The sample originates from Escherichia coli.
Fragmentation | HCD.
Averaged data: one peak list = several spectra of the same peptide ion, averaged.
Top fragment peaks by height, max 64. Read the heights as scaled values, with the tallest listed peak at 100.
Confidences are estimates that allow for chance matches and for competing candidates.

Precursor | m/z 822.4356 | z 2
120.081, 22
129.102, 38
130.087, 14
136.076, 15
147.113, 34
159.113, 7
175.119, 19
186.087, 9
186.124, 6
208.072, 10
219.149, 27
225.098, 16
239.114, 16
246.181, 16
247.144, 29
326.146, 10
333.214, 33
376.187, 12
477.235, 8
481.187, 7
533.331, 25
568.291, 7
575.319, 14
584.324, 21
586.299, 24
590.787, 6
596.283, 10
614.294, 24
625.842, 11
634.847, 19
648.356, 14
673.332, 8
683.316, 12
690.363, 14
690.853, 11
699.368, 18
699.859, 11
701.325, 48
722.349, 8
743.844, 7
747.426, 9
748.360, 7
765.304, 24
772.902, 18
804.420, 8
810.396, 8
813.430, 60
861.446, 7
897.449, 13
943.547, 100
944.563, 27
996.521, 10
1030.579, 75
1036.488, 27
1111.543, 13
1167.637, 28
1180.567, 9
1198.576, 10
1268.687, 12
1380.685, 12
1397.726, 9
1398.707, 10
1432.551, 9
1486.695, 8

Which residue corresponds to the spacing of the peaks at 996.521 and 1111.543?
Here the gap is 115.022, a match for aspartate (D) with its residue mass of 115.027.

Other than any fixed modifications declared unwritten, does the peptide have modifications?
Yes, the peptide bears deamidation on Q3.

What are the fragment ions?
y1 = 147.11, y2 = 246.18, y3 = 333.21, y5 = 533.33, y6 = 648.36, y7 = 747.43, y9 = 943.55, y10 = 1030.58, y11 = 1167.64, y11^2 = 584.32, y12 = 1268.69, y12^2 = 634.85, y13 = 1397.73, y13^2 = 699.37, y14^2 = 772.90, b2 = 247.14, b3 = 376.19, b4 = 477.24, b5 = 614.29, b6 = 701.33, b8 = 897.45, b9 = 996.52, b10 = 1111.54, b11 = 1198.58, y1-H2O = 129.10, y1-NH3 = 130.09, y11-H2O^2 = 575.32, y12-H2O^2 = 625.84, y13-H2O^2 = 690.36, b5-H2O = 596.28, b6-H2O = 683.32, b11-H2O = 1180.57, b11-H2O^2 = 590.79, b13-H2O = 1380.69, a2 = 219.15, a5 = 586.30, a6 = 673.33, prec-H2O^2 = 813.43, int HS = 225.10, int TH = 239.11, int THS = 326.15, imm(F) = 120.08, y13-H2O^2 13C = 690.85, y13^2 13C = 699.86, y9 13C = 944.56, y13 13C = 1398.71

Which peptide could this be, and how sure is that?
{"VFQ(deam)THSPVVDSISVK": "99%"}

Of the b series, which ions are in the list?
b2, b3, b4, b5, b6, b8, b9, b10 and b11.

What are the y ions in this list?
y1, y2, y3, y5, y6, y7, y9, y10, y11, y12, y13 and y14.

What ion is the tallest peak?
The signal at m/z 943.547 is annotated y9: the last 9 residues (PVVDSISVK), charge 1+.

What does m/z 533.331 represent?
The identity of the m/z 533.331 peak is y5: the last 5 residues (SISVK), charge 1+.